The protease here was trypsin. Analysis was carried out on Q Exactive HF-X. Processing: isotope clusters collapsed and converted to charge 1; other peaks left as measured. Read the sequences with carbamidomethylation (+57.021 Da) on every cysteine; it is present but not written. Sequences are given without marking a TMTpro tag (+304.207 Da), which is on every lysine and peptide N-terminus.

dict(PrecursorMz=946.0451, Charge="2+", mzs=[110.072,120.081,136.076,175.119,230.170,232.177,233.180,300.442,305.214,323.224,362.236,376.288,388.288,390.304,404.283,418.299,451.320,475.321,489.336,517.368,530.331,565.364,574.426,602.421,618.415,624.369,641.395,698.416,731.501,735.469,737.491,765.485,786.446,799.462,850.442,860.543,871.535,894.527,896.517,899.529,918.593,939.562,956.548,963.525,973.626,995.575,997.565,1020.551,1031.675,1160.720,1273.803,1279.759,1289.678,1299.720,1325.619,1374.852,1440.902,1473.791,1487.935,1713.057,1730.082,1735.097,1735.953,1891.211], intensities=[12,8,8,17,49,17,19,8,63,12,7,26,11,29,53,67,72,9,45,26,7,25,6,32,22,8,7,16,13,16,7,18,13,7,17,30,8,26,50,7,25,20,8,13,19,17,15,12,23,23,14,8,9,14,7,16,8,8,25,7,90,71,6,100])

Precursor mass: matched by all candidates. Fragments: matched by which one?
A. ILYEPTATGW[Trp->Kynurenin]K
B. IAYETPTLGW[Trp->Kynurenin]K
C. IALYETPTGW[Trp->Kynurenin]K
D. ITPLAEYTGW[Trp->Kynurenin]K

Choice C (IALYETPTGW[Trp->Kynurenin]K). How many b and y ions does each candidate match? 6 for A, 6 for B, 14 for C and 6 for D.

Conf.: 0.90
Peak identities: y_1 = 451.320, y_2 = 641.395, y_3 = 698.416, y_4 = 799.462, y_5 = 896.517, y_6 = 997.565, y_8 = 1289.678, y_10 = 1473.791, b_1 = 418.299, b_2 = 489.336, b_3 = 602.421, b_4 = 765.485, b_5 = 894.527, b_6 = 995.575, y_2-NH3 = 624.369, a_1 = 390.304, a_3 = 574.426, a_4 = 737.491, immonium Y = 136.076, cleaved tag = 305.214